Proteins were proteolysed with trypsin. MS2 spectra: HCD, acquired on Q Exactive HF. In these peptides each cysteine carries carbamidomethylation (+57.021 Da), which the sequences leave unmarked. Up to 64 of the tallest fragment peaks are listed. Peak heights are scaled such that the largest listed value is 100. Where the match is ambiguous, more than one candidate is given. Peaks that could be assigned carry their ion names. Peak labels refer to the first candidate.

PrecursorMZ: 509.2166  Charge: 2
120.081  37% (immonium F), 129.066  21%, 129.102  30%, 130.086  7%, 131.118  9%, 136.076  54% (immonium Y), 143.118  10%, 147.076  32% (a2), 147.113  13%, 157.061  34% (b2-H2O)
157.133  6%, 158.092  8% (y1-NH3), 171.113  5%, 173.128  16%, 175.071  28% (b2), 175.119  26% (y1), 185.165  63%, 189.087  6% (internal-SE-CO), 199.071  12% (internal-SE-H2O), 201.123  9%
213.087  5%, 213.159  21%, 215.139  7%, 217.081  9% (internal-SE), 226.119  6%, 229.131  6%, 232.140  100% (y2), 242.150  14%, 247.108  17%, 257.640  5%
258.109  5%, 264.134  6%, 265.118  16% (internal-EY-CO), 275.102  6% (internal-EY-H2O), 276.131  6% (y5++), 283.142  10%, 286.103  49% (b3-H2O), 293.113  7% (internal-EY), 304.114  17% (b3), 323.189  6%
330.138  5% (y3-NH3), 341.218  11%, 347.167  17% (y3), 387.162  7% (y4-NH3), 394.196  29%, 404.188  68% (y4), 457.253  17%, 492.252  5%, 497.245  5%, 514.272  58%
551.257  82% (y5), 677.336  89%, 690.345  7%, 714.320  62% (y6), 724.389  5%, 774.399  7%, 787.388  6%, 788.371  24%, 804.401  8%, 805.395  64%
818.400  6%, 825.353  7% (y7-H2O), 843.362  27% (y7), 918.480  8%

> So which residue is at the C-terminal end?
The residue is arginine (R).

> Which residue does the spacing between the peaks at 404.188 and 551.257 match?
A residue mass of 147.068, that of phenylalanine (F), matches the observed gap of 147.069.

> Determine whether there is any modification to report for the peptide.
Reportable modification: yes; deamidation on N7.

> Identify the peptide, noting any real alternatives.
#1 SSEYFGN(deam)GR, secure, 99%

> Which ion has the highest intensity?
The ion observed at m/z 232.140 is y2. It represents the last 2 residues (GR), charge 1+.

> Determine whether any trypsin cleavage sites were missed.
No site was missed.